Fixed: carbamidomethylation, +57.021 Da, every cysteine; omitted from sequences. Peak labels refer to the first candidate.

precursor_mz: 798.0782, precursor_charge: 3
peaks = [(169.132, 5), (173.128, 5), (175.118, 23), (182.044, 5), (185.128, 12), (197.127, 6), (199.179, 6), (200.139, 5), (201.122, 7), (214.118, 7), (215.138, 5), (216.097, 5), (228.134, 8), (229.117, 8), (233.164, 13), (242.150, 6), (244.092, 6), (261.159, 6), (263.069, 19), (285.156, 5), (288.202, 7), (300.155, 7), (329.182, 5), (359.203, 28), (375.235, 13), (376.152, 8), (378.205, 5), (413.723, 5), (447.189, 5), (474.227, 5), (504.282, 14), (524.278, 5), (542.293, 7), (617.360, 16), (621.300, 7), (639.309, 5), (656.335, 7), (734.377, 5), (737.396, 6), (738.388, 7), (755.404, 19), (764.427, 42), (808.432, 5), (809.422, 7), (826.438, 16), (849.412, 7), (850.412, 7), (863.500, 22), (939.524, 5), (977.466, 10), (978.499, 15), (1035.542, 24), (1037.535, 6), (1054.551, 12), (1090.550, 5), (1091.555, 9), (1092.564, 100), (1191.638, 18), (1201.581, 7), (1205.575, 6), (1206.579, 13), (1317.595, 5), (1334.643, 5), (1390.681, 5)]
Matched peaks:
ion	m/z
y1	175.12
y2	288.20
y3	375.24
y4	504.28
y5	617.36
y6	764.43
y7	863.50
y9	1035.54
y10	1092.56
y11	1191.64
b2	185.13
b3	242.15
b4	329.18
b7	542.29
b8	656.34
b9	755.40
b10	826.44
b11	939.52
b12	1054.55
b13	1201.58
b7-H2O	524.28
b8-NH3	639.31
b9-H2O	737.40
b9-NH3	738.39
b10-H2O	808.43
b10-NH3	809.42
b12-NH3	1037.54
internal-SL-CO	173.13
internal-SL	201.12
internal-VN	214.12
internal-AGS	216.10
internal-ID	229.12
internal-FL-CO	233.16
internal-FL	261.16
internal-DM[Oxidation]	263.07
internal-NVA	285.16
internal-AID	300.16
internal-IDM[Oxidation]	376.15
internal-AIDM[Oxidation]	447.19
Proposed peptide: LAGSGGVNVAIDM[Oxidation]VGGDVFLESLR
Reliability: 99%
Mods: oxidation on M13
Formula: C103H170N28O35S
Calculated mass: 2391.2104 Da
Mass error: +1.0 ppm
Intensity explained: 73%
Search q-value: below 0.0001
Source protein: Quinone oxidoreductase-like protein 2 (Cryzl2, Q3UNZ8)
Residues: 228-251
Organism: Mus musculus
Measured neutral mass: 2391.213 Da
Residues the ladder does not order: L1-A2, G5-V7, G16-D17

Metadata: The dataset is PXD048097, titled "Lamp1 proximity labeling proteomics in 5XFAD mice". Sample: Mus musculus. Experimental condition: treatment: proximity labeling with Lamp1 bait. Protease used: trypsin. For these measurements the instrument was Q Exactive and fragmentation was done by HCD.